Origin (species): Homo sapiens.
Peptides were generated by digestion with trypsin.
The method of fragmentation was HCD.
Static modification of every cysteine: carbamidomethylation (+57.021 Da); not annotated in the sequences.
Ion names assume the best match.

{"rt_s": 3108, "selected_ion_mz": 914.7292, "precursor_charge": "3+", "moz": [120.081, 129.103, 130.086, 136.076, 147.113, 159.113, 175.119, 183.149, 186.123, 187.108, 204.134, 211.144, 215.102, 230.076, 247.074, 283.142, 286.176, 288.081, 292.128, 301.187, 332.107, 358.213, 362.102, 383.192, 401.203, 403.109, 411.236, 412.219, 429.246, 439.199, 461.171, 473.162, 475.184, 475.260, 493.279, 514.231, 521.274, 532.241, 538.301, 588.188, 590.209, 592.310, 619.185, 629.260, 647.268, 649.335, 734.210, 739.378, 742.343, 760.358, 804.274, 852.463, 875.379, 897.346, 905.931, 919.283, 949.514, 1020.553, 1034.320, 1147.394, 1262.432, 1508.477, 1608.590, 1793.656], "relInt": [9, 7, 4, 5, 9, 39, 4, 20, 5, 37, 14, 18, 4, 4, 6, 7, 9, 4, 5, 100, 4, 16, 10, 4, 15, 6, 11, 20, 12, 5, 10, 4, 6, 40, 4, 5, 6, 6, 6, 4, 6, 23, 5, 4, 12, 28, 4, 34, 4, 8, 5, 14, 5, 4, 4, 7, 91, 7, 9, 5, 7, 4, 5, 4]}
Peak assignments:
147.113: y1 +K
204.134: y2 +G
301.187: y3 +P
429.246: y4 +Q
592.310: y5 +Y
739.378: y6 +F
852.463: y7 +L
949.514: y8 +P
475.260: y8++
1020.553: y9 +A
187.108: b2 +SV
286.176: b3 +V
401.203: b4 +D
532.241: b5 +M
647.268: b6 +D
760.358: b7 +L
875.379: b8 +D
1608.590: b15
1793.656: b17 +NA
129.103: y1-H2O
130.086: y1-NH3
186.123: y2-H2O
411.236: y4-H2O
412.219: y4-NH3
383.192: b4-H2O
514.231: b5-H2O
629.260: b6-H2O
742.343: b7-H2O
159.113: a2
183.149: PL-CO internal
211.144: PL internal
215.102: VD internal
230.076: DN internal
247.074: DM internal
283.142: NAP internal
288.081: DDG internal
292.128: YQ internal
332.107: DDT internal
358.213: PLF internal
362.102: DMD internal
403.109: DDGD internal
439.199: FYQ internal
461.171: VDMD internal
475.184: DMDL internal
521.274: PLFY internal
649.335: PLFYQ internal
120.081: imm F
136.076: imm Y
First choice: SVVDMDLDDTDDGDDNAPLFYQPGK - 99%
Modified residues: none | Molecular formula: C116H172N28O47S | Precursor error: +0.3 ppm | Intensity explained: 90% | Bonds covered: 17 of 24 | Protein: E3 ubiquitin-protein ligase UBR5 (UBR5, O95071) | Protein positions: 2486-2510 | Taxon: Homo sapiens | Neutral mass: 2741.166 Da